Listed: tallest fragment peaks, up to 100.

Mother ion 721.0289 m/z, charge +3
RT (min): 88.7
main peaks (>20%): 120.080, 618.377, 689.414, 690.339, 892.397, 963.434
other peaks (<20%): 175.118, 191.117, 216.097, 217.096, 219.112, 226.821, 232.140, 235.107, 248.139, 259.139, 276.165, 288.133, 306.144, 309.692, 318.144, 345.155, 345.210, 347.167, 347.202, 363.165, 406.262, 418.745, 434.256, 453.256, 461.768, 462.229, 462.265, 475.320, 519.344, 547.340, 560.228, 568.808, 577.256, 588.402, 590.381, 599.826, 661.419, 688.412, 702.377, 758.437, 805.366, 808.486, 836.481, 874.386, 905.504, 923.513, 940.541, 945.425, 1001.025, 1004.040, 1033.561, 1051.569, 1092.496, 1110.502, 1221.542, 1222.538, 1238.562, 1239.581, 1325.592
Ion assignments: y1 (175.118) | y2 (276.165) | y3 (347.202) | y4 (462.229) | y5 (577.256) | y6 (690.339) | y7 (805.366) | y8 (892.397) | y9 (963.434) | y10 (1110.502) | y11 (1238.562) | y12 (1325.592) | b1 (434.256) | b2 (547.340) | b3 (618.377) | b4 (689.414) | b5 (836.481) | b6 (923.513) | b7 (1051.569) | y2-NH3 (259.139) | y5-NH3 (560.228) | y8-H2O (874.386) | y9-H2O (945.425) | y10-H2O (1092.496) | y11-NH3 (1221.542) | b6-H2O (905.504) | b7-H2O (1033.561) | a1 (406.262) | a2 (519.344) | a3 (590.381) | a4 (661.419) | a5 (808.486) | internal-AF-CO (191.117) | internal-SQ (216.097) | internal-FS-H2O (217.096) | internal-AF (219.112) | internal-FS (235.107) | internal-AFS-H2O (288.133) | internal-AFS (306.144) | internal-FSQ-H2O (345.155) | internal-QFA (347.167) | internal-FSQ (363.165) | imm(F) (120.080) | y11-NH3 iso1 (1222.538)
Call: [TMTpro]-ELAAFSQFASDLDDATR
ID confidence: very high
Modified residues: a TMTpro tag on the N-terminus
Theoretical neutral mass: 2160.0660 Da
Share of listed intensity explained: 88%
Bond coverage: 16 of 16
Order not shown by the fragments: none

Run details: The sample was digested using trypsin. Measurements were performed with Orbitrap Fusion Lumos as the instrument.